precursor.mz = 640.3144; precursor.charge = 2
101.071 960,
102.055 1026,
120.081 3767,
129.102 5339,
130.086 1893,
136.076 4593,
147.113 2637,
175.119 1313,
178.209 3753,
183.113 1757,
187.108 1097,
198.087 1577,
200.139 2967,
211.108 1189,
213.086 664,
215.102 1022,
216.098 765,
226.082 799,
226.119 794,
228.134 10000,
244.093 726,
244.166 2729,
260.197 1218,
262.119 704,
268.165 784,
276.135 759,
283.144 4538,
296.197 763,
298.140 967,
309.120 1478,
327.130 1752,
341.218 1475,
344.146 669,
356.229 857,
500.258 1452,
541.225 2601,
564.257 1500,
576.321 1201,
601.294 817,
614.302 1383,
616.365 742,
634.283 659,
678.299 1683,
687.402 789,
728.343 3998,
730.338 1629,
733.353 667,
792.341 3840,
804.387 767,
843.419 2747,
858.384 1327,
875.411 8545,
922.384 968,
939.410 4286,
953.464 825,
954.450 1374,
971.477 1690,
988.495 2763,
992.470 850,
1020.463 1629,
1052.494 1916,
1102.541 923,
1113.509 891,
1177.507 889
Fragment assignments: 120.08 = imm. F; 175.12 = y1; 200.14 = a2; 211.11 = b2-NH3; 228.13 = b2; 341.22 = b3; 500.26 = y5-CH4SO; 564.26 = y5; 614.30 = y6-CH4SO; 678.30 = y6; 728.34 = y7-CH4SO; 792.34 = y7; 875.41 = y8-CH4SO; 922.38 = y8-NH3; 939.41 = y8; 988.50 = y9-CH4SO; 1052.49 = y9; 1102.54 = y10-CH4SO
Top hit: INIFNNGNM[+15.9949]AR
Confidence: 0.99
Runners-up: nothing close
Elemental formula: C53H86N18O17S | Backbone bonds with an ion: 6 of 10 | Observed mass: 1278.614 Da

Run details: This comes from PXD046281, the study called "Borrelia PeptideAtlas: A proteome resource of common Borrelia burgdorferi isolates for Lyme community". The material is from Borreliella burgdorferi. Sample details: run type: fraction series; strain: B31-5A4; extract: total proteome, high pH reversed-phase fractionation; fraction: fraction 10.